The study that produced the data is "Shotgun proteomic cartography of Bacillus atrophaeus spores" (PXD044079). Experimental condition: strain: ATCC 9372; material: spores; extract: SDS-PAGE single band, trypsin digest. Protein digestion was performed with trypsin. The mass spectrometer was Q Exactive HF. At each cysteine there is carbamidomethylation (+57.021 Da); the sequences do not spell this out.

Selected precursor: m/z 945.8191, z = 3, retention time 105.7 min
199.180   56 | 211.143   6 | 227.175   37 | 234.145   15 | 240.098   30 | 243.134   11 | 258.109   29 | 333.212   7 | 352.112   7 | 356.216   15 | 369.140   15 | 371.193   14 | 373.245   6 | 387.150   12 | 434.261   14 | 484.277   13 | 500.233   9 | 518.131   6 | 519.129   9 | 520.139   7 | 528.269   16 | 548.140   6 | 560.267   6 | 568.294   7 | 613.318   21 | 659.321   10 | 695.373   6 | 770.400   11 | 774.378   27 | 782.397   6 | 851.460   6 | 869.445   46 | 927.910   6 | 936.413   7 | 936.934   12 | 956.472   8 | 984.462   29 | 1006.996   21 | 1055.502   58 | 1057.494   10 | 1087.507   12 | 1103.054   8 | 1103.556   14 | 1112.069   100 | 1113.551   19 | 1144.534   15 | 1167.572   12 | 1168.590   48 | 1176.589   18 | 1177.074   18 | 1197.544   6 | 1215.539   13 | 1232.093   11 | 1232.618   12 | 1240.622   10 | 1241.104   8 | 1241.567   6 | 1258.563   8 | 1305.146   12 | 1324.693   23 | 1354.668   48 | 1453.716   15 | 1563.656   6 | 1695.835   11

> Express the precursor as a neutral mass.
2834.435 Da, obtained as 3 × (m/z − 1.00728).

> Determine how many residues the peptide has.
26 residues.

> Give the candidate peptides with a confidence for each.
  LLEQEPITTDGGKVWIADSSNFTVSK	high, 99%

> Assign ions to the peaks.
a2: 199.180
int PI: 211.143
b2: 227.175
y2: 234.145
int EQ-H2O: 240.098
int LE: 243.134
int EQ: 258.109
y3: 333.212
b3: 356.216
int EQE-H2O: 369.140
int LEQ: 371.193
int EQE: 387.150
y4: 434.261
b4: 484.277
int LEQE: 500.233
int PITTD: 528.269
b5: 613.318
y6: 695.373
y7: 782.397
y8: 869.445
y18^2: 956.472
y9: 984.462
y19^2: 1006.996
y10: 1055.502
y21-H2O^2: 1103.054
y21-NH3^2: 1103.556
y21^2: 1112.069
y22-H2O^2: 1167.572
y11: 1168.590
y22^2: 1176.589
y23-NH3^2: 1232.093
y23^2: 1240.622
y24^2: 1305.146
y12: 1354.668
y13: 1453.716

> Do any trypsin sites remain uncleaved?
1; cleavage was missed after K13.

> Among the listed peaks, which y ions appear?
y2, y3, y4, y6, y7, y8, y9, y10, y11, y12, y13, y18, y19, y21, y22, y23 and y24.

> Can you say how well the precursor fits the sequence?
Computed m/z 945.8185, giving +0.6 ppm error.